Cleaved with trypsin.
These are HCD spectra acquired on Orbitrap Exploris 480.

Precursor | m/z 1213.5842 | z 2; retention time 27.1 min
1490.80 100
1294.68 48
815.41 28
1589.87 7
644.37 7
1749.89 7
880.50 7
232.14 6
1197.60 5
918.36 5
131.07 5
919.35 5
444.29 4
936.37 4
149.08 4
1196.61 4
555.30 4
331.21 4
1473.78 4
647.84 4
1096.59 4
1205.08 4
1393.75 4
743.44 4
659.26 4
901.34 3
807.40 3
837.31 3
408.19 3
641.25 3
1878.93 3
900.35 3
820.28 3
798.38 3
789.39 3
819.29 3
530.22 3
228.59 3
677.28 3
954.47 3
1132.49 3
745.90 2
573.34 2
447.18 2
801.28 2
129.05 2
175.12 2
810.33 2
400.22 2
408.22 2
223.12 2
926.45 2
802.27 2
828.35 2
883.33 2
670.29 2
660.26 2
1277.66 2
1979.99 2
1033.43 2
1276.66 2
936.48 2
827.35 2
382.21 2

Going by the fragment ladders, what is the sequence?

A neutral mass of 2425.154 Da follows from the precursor at m/z 1213.5842 with charge 2+.

y-ion series, C-terminus onward, starting at 19.018 (water plus a proton):
y1 175.12: +156.10 = R
y2 232.14: +57.02 = G
y3 331.21: +99.07 = V
y4 444.29: +113.08 = L/I
y5 573.34: +129.05 = E
y6 644.37: +71.03 = A
y7 743.44: +99.07 = V
y8 880.50: +137.06 = H
y10 1096.59: +216.09 = a gap that may be D + T, or E + S (this step gives no order)
y12 1294.68: +198.09 = a gap that may be P + T (this step gives no order)
y13 1393.75: +99.07 = V
y14 1490.80: +97.05 = P
y15 1589.87: +99.07 = V
y16 1749.89: +160.02 = C(+57.02)
y17 1878.93: +129.04 = E
y18 1979.99: +101.06 = T
Difference between MH+ and the last y ion: 446.17 = a gap, not read here

Here is the b series, read from the N-terminus and starting from a proton (1.007):
b? 447.18: +446.17 = a gap, not read here
b? 677.28: +230.10 = a gap that may be E + T, or M + V (this step gives no order)
b? 837.31: +160.03 = C(+57.02)
b? 936.37: +99.06 = V
b? 1033.43: +97.06 = P
b? 1132.49: +99.06 = V

Reading, N- to C-terminus: [446.17 Da]TEC(cam)VPV[198.09 Da][216.09 Da]HVAELVGR (unresolved stretches are given as masses). Each L may be isoleucine.

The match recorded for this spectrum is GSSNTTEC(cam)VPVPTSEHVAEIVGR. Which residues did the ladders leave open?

446.17: GSSNT, 446.176 by calculation
198.09: PT, 198.100 by calculation
216.09: SE, 216.075 by calculation
The whole peptide comes to 2425.154 Da, against 2425.154 measured.

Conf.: near certain, 99%
Explained peaks:
| m/z | ion |
|---|---|
| 1490.80 | y14 |
| 1294.68 | y12 |
| 1589.87 | y15 |
| 644.37 | y6 |
| 1749.89 | y16 |
| 880.50 | y8 |
| 232.14 | y2 |
| 918.36 | b9-18 |
| 919.35 | b9-17 |
| 444.29 | y4 |
| 936.37 | b9 |
| 331.21 | y3 |
| 1473.78 | y14-17 |
| 647.84 | y12^2 |
| 1096.59 | y10 |
| 1205.08 | precursor-17^2 |
| 1393.75 | y13 |
| 743.44 | y7 |
| 659.26 | b7-18 |
| 837.31 | b8 |
| 1878.93 | y17 |
| 820.28 | b8-17 |
| 819.29 | b8-18 |
| 530.22 | b6-18 |
| 677.28 | b7 |
| 1132.49 | b11 |
| 745.90 | y14^2 |
| 573.34 | y5 |
| 447.18 | b5 |
| 175.12 | y1 |
| 1277.66 | y12-18 M+1 |
| 1979.99 | y18 |
| 1033.43 | b10 |
| 1276.66 | y12-18 |